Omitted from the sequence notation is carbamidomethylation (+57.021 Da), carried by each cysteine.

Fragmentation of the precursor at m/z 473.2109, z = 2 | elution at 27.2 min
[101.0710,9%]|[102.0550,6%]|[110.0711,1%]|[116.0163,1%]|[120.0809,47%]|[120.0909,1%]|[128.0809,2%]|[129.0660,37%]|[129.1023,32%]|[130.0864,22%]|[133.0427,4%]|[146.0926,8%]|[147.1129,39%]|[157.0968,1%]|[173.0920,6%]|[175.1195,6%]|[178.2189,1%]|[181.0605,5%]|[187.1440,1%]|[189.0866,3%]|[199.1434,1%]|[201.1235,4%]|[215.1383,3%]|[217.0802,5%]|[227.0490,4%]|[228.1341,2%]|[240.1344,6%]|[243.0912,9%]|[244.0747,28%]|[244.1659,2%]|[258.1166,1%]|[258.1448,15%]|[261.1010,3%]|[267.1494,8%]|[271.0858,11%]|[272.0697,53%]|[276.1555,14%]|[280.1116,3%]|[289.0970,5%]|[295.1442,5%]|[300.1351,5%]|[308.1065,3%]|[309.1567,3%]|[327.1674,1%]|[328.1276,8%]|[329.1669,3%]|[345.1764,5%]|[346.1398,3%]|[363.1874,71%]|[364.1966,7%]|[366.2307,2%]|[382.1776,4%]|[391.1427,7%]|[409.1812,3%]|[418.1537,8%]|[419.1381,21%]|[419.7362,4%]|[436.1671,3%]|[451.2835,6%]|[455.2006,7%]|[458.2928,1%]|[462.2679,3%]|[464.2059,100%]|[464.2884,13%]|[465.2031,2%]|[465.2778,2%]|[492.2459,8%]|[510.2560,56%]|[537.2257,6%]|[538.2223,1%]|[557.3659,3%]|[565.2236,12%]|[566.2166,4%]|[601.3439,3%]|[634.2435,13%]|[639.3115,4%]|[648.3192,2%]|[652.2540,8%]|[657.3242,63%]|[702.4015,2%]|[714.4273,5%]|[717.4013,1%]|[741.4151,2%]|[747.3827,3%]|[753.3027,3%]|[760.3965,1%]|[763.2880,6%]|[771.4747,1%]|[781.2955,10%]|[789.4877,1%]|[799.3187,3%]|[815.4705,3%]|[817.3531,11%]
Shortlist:
1. QCFFTDK [very strong, 98%]
Modifications: only the fixed ones | Monoisotopic mass: 944.4062 Da | Precursor error: +1.1 ppm | Bonds covered: 5 of 6 | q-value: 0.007 | Observed mass: 944.407 Da | Order taken from the database: T5-D6
Assignments:
101.0710 → a1
120.0809 → immonium F
129.1023 → y1-H2O
130.0864 → y1-NH3
133.0427 → immonium C(cam)
147.1129 → y1
189.0866 → internal-TD-CO
217.0802 → internal-TD
261.1010 → a2
267.1494 → internal-FF-CO
271.0858 → b2-H2O
272.0697 → b2-NH3
280.1116 → internal-CF-CO
289.0970 → b2
295.1442 → internal-FF
308.1065 → internal-CF
329.1669 → y5 2+
345.1764 → y3-H2O
363.1874 → y3
409.1812 → y6 2+
418.1537 → b3-H2O
419.1381 → b3-NH3
436.1671 → b3
464.2059 → prec-H2O 2+
492.2459 → y4-H2O
510.2560 → y4
565.2236 → b4-H2O
639.3115 → y5-H2O
657.3242 → y5
781.2955 → b6-H2O
817.3531 → y6

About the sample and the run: Sample conditions: run type: standard; material: synthetic tryptic peptide pool. Instrument = Orbitrap Fusion ETD; fragmentation = HCD. Sample: chemically synthesised peptides.